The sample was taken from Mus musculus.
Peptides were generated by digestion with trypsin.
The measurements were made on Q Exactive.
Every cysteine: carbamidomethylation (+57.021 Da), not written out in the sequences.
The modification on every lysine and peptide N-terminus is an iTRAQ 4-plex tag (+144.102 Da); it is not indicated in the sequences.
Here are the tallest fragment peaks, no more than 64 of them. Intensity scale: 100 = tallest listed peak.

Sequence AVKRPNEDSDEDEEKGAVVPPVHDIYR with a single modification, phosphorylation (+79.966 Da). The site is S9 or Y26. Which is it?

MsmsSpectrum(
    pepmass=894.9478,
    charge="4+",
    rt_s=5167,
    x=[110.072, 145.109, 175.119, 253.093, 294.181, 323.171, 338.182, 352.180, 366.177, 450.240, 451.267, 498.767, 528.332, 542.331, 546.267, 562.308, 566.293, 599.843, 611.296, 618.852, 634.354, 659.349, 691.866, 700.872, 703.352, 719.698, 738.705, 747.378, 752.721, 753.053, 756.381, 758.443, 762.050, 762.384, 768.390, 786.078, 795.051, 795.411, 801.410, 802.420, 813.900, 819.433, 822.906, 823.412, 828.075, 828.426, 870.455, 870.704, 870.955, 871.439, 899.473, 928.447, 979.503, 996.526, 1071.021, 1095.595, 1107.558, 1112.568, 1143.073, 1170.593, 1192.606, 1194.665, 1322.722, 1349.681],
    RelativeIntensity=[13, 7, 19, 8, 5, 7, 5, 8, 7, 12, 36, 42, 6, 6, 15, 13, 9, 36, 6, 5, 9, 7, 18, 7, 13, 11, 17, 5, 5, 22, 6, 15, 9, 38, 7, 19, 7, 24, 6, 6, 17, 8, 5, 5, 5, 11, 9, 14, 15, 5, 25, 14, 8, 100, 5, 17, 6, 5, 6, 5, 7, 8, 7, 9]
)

So it is S9: AVKRPNEDS(+79.97)DEDEEKGAVVPPVHDIYR. On the basis of y3+ at 451.267, y8++ at 498.767 and y8+ at 996.526, the site that fits is S9, not Y26.

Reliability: 0.99
Fragment annotation:
175.119 → y1+
338.182 → y2+
451.267 → y3+
566.293 → y4+
703.352 → y5+
352.180 → y5++
802.420 → y6+
899.473 → y7+
450.240 → y7++
996.526 → y8+
498.767 → y8++
1095.595 → y9+
1194.665 → y10+
1322.722 → y12+
542.331 → b7++
599.843 → b8++
979.503 → y8-NH3+
634.354 → b9-H3PO4++
691.866 → b10-H3PO4++
756.381 → b11-H3PO4++
813.900 → b12-H3PO4++
1107.558 → b16-H3PO4++
1143.073 → b17-H3PO4++
1192.606 → b18-H3PO4++
870.455 → prec-H3PO4++++
253.093 → int. HD
294.181 → int. VPP
366.177 → int. HDI
546.267 → int. PPVHD
659.349 → int. PPVHDI
110.072 → Imm-H
145.109 → cleaved tag
870.704 → prec-H3PO4++++ M+1
870.955 → prec-H3PO4++++ M+2